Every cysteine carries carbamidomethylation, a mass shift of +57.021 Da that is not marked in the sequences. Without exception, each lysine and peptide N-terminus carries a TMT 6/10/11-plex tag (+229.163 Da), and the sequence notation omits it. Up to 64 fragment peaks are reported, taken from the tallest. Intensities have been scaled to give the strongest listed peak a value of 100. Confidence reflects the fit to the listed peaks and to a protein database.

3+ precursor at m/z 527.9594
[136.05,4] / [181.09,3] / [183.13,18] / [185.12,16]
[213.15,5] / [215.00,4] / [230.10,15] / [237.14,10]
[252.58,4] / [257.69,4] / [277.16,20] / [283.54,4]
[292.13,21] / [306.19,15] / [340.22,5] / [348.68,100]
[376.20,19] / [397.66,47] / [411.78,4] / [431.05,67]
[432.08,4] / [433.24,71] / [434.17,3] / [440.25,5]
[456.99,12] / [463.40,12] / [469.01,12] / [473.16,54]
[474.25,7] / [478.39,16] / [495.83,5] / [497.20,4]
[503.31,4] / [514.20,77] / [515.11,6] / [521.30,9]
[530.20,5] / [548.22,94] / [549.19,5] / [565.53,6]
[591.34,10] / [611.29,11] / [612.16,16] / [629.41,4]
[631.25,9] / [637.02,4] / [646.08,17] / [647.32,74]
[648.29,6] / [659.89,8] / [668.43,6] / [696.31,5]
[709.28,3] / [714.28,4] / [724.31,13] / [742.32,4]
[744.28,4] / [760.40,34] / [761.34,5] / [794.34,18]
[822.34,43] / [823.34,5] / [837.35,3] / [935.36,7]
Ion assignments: y1 (376.20) | b5(2+) (411.78) | b2 (431.05) | b2 13C (432.08) | y2 (433.24) | y2 13C (434.17) | b7-H3PO4(2+) (469.01) | b3-H3PO4 (514.20) | b3-H3PO4 13C (515.11) | y3-H2O (530.20) | y3 (548.22) | y3 13C (549.19) | b4-H3PO4 (611.29) | b3 (612.16) | y4-H2O (629.41) | y4 (647.32) | y4 13C (648.29) | b4 (709.28) | b5-H3PO4 (724.31) | y5 (760.40) | y5 13C (761.34) | b5 (822.34) | b5 13C (823.34) | b6-H3PO4 (837.35) | b6 (935.36)
Peptide matches:
  SNT[Phospho]PILVDGK (95%)
  S[Phospho]NTPILVDGK (5%)
Too few site-determining ions to place the modification firmly.
PTMs: phosphorylation on T3 | Molecular formula: C61[13C]8H119N14[15N]2O23P | Monoisotopic mass: 1580.8581 Da | Protein match: Glucose-6-phosphate isomerase (GPI, P06744) | Taxon: Homo sapiens | Order not fixed by the main ion series: S1-N2

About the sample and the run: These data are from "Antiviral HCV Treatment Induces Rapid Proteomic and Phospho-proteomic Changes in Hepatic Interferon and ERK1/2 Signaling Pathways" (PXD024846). Sample species: Homo sapiens. Experimental condition: material: liver biopsy; clinical group: chronic hepatitis C virus infection; treatment: before and after direct-acting antiviral therapy mixed in TMT plex. The instrument in this experiment was Orbitrap Fusion. Low-resolution MS/MS; allow 0.5 m/z on fragment masses.